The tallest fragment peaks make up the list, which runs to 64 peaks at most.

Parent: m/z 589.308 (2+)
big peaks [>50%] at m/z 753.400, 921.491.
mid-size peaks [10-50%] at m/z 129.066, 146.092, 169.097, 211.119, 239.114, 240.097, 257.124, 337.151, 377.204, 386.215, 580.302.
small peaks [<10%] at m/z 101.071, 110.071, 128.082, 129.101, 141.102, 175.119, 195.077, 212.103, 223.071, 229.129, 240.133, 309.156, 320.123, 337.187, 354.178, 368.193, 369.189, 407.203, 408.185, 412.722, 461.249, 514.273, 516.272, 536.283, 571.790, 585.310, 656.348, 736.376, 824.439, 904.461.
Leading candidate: QQPAPAAQPNR
P(correct): 0.99
Calculated monoisotopic mass: 1176.6000 Da; Intensity explained: 84%; Bond coverage: 8 of 10; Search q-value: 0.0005; Observed mass: 1176.601 Da; Order not fixed by the main ion series: P9-N10
Marked peaks: a(1) (101.071); int(PA-CO) (141.102); int(PA) (169.097); y(1) (175.119); int(PN) (212.103); a(2) (229.129); b(2)-H2O (239.114); b(2)-NH3 (240.097); int(APA) (240.133); b(2) (257.124); b(3)-NH3 (337.151); int(PAPA) (337.187); b(3) (354.178); int(PAAQ) (368.193); y(3)-NH3 (369.189); y(7)(2+) (377.204); y(3) (386.215); b(4)-H2O (407.203); b(4)-NH3 (408.185); y(8)(2+) (412.722); y(9)(2+) (461.249); y(4) (514.273); int(PAPAAQ) (536.283); prec-H2O(2+) (580.302); y(5) (585.310); y(6) (656.348); y(7)-NH3 (736.376); y(7) (753.400); y(8) (824.439); y(9)-NH3 (904.461); y(9) (921.491)

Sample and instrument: The study covers Homo sapiens and Burkholderia thailandensis. Conditions of this sample: extract: total lysate (input); fraction: gel band 9. Digestion enzyme: trypsin. Instrument used: Q Exactive.